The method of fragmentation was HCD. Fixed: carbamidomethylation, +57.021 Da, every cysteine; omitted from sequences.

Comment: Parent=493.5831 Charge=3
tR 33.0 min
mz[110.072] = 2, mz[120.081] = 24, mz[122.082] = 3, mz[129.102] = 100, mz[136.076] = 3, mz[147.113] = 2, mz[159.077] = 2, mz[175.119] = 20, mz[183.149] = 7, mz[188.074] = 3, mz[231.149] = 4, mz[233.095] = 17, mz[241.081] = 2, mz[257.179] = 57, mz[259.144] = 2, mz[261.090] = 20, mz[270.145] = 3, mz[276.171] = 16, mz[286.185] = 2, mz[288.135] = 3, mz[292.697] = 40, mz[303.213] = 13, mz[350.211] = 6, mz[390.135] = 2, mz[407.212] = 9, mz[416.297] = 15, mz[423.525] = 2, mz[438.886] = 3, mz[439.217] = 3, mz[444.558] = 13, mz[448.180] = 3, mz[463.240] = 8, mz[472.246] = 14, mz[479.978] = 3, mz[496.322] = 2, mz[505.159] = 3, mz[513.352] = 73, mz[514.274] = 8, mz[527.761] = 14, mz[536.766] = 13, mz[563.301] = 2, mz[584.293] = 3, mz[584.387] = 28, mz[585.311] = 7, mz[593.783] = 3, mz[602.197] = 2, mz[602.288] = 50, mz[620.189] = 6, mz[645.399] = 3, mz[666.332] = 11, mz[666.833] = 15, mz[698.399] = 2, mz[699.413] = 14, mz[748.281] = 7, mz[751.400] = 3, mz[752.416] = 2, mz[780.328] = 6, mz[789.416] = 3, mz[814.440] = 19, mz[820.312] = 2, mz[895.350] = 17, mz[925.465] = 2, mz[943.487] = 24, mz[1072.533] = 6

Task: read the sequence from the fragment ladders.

A neutral mass of 1477.727 Da follows from the precursor at m/z 493.5831 with charge 3+.

y ions in order from the C-terminus, measured from water plus a proton (19.018):
y1 175.119: +156.101 = R
y2 303.213: +128.094 = K
y3 416.297: +113.084 = L/I
y4 513.352: +97.055 = P
y5 584.387: +71.035 = A
y6 699.413: +115.026 = D
y7 814.440: +115.027 = D
y8 943.487: +129.047 = E
y9 1072.533: +129.046 = E
From the final y ion to the whole peptide (MH+): 406.20 = a gap, not read here

b series, N-terminal residue first, counted from a proton (1.007):
b2 276.171: +275.164 = a gap that may be F + K (this step gives no order)
b3 407.212: +131.041 = M
b? 780.328: +373.116 = a gap, not read here
b? 895.350: +115.022 = D

Putting the steps together: (275.164 Da)MEEDDAPLKR. This is not a full sequence. L = Leu or Ile.

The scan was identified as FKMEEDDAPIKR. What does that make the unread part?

FK accounts for the 275.164 gap (calc. 275.163).
Calculated mass 1477.724 Da; observed 1477.727 Da.

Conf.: 0.99
Matched peaks:
y(1): 175.119
y(2): 303.213
y(3): 416.297
y(4): 513.352
y(4)(2+): 257.179
y(5): 584.387
y(5)(2+): 292.697
y(6): 699.413
y(6)(2+): 350.211
y(7): 814.440
y(8): 943.487
y(8)(2+): 472.246
y(9): 1072.533
y(9)(2+): 536.766
y(10)(2+): 602.288
y(11)(2+): 666.332
y(11)(3+): 444.558
b(2): 276.171
b(3): 407.212
b(6): 780.328
b(7): 895.350
b(7)(2+): 448.180
y(2)-17: 286.185
y(4)-17: 496.322
y(8)-18: 925.465
y(8)-18(2+): 463.240
y(9)-18(2+): 527.761
y(10)-17(2+): 593.783
b(2)-17: 259.144
internal ME-28: 233.095
internal ME: 261.090
internal MEE: 390.135
internal MEED: 505.159
immonium F: 120.081
y(11)(2+) iso1: 666.833